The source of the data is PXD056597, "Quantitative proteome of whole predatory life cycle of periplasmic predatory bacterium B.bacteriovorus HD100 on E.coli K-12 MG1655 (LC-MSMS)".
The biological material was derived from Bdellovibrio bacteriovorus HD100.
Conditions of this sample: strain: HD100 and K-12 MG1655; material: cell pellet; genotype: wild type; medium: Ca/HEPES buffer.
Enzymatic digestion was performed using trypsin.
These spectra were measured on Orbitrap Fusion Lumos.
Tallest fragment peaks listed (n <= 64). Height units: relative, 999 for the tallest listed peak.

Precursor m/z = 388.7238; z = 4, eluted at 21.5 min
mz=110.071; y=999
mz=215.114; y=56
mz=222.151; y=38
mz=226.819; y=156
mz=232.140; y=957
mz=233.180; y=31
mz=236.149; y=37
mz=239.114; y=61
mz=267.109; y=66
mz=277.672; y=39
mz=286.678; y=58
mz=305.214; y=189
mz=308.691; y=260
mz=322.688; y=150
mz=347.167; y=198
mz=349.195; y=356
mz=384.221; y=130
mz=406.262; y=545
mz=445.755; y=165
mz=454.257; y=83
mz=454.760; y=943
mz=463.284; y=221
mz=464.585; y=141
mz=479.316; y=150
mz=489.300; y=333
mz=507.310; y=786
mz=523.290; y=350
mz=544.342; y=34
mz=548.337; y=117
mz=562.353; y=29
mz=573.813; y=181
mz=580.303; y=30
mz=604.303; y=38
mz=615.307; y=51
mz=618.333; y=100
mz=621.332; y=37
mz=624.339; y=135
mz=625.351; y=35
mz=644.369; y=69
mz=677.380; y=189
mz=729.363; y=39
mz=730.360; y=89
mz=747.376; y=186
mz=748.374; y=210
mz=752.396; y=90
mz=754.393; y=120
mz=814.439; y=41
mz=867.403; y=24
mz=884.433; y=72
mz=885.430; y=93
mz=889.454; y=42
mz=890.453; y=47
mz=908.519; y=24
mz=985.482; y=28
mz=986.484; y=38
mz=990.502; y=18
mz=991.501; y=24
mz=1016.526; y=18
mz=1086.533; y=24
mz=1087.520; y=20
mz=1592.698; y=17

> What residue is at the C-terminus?
Arginine, written R.

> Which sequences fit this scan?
{"(+304.21)-TTHEK(+304.21)DGR": "98%"}

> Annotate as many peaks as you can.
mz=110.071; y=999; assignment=imm. H
mz=215.114; y=56; assignment=y2-NH3+
mz=222.151; y=38; assignment=?
mz=226.819; y=156; assignment=?
mz=232.140; y=957; assignment=y2+
mz=233.180; y=31; assignment=?
mz=236.149; y=37; assignment=?
mz=239.114; y=61; assignment=internal TH
mz=267.109; y=66; assignment=internal HE
mz=277.672; y=39; assignment=?
mz=286.678; y=58; assignment=?
mz=305.214; y=189; assignment=tag ion
mz=308.691; y=260; assignment=?
mz=322.688; y=150; assignment=b3++
mz=347.167; y=198; assignment=y3+
mz=349.195; y=356; assignment=y6+++
mz=384.221; y=130; assignment=p-H2O++++
mz=406.262; y=545; assignment=b1+
mz=445.755; y=165; assignment=y5-H2O++
mz=454.257; y=83; assignment=?
mz=454.760; y=943; assignment=y5++
mz=463.284; y=221; assignment=?
mz=464.585; y=141; assignment=?
mz=479.316; y=150; assignment=a2+
mz=489.300; y=333; assignment=b2-H2O+
mz=507.310; y=786; assignment=b2+
mz=523.290; y=350; assignment=y6++
mz=544.342; y=34; assignment=internal EK(+304.21)-H2O
mz=548.337; y=117; assignment=internal K(+304.21)D
mz=562.353; y=29; assignment=internal EK(+304.21)
mz=573.813; y=181; assignment=y7++
mz=580.303; y=30; assignment=?
mz=604.303; y=38; assignment=?
mz=615.307; y=51; assignment=?
mz=618.333; y=100; assignment=?
mz=621.332; y=37; assignment=?
mz=624.339; y=135; assignment=?
mz=625.351; y=35; assignment=?
mz=644.369; y=69; assignment=b3+
mz=677.380; y=189; assignment=internal EK(+304.21)D
mz=729.363; y=39; assignment=?
mz=730.360; y=89; assignment=?
mz=747.376; y=186; assignment=?
mz=748.374; y=210; assignment=?
mz=752.396; y=90; assignment=?
mz=754.393; y=120; assignment=?
mz=814.439; y=41; assignment=internal HEK(+304.21)D
mz=867.403; y=24; assignment=?
mz=884.433; y=72; assignment=?
mz=885.430; y=93; assignment=?
mz=889.454; y=42; assignment=?
mz=890.453; y=47; assignment=?
mz=908.519; y=24; assignment=y5+
mz=985.482; y=28; assignment=?
mz=986.484; y=38; assignment=?
mz=990.502; y=18; assignment=?
mz=991.501; y=24; assignment=?
mz=1016.526; y=18; assignment=?
mz=1086.533; y=24; assignment=?
mz=1087.520; y=20; assignment=?
mz=1592.698; y=17; assignment=?

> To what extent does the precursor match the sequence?
Against the calculated m/z of 388.7238, the error is -0.1 ppm.

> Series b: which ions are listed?
b1, b2 and b3.

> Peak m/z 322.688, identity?
At m/z 322.688 the ion is b3++, which denotes the first 3 residues (TTH), charge 2+.

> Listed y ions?
y2, y3, y5, y6 and y7.